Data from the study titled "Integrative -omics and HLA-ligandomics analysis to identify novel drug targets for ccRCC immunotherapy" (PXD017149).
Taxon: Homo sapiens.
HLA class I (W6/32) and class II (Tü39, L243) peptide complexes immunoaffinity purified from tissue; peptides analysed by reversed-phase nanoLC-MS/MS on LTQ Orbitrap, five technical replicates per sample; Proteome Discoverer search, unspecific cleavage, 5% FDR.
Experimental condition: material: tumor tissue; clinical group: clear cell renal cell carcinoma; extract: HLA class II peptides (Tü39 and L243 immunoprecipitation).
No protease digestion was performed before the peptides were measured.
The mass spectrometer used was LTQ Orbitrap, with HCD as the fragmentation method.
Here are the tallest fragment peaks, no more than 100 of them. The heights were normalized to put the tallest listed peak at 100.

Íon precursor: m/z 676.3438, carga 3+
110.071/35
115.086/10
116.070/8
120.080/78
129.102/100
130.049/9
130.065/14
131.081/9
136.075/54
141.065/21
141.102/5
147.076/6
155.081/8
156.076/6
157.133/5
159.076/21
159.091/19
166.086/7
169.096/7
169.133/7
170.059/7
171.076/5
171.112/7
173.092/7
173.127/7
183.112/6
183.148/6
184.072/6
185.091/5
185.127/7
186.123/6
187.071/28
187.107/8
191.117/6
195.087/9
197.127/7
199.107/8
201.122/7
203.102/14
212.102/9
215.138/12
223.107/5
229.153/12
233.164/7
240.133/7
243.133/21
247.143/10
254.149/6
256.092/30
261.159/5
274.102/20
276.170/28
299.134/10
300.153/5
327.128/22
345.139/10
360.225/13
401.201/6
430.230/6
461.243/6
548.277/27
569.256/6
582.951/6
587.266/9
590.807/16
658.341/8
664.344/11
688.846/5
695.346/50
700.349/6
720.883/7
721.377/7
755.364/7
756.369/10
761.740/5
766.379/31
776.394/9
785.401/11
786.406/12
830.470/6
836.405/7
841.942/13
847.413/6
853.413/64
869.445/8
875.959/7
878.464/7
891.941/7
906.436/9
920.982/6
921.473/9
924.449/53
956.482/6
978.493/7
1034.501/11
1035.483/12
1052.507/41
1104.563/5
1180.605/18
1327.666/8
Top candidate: ADSALEIFKQASAFSRASQ - 0.99
PTMs: none
Elemental formula: C88H139N25O30
Monoisotopic mass: 2026.0120 Da
Precursor error: -1.2 ppm
Backbone bonds with an ion: 16 of 18
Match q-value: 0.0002
From protein: Transforming growth factor-beta-induced protein ig-h3 (TGFBI, Q15582)
Location: 647-665
Species: Homo sapiens
Assignments: 120.08 (imm F), 130.05 (y1-NH3), 147.08 (y1), 157.13 (int(AL-CO)), 159.08 (a2), 185.13 (int(AL)), 187.07 (b2), 215.14 (int(LE-CO)), 233.16 (int(IF-CO)), 243.13 (int(LE)), 256.09 (b3-H2O), 261.16 (int(IF)), 274.10 (b3), 276.17 (int(FK)), 327.13 (b4-H2O), 345.14 (b4), 401.20 (int(SALE)), 461.24 (y4), 548.28 (y5), 569.26 (b6-H2O), 587.27 (b6), 590.81 (y11 2+), 664.34 (y12 2+), 695.35 (y6), 700.35 (b7), 720.88 (y13 2+), 766.38 (y7), 776.39 (y14-H2O 2+), 785.40 (y14 2+), 841.94 (y15 2+), 847.41 (b8), 853.41 (y8), 906.44 (y9-H2O), 920.98 (y17 2+), 924.45 (y9), 978.49 (y18 2+), 1034.50 (y10-H2O), 1035.48 (y10-NH3), 1052.51 (y10), 1180.61 (y11), 1327.67 (y12)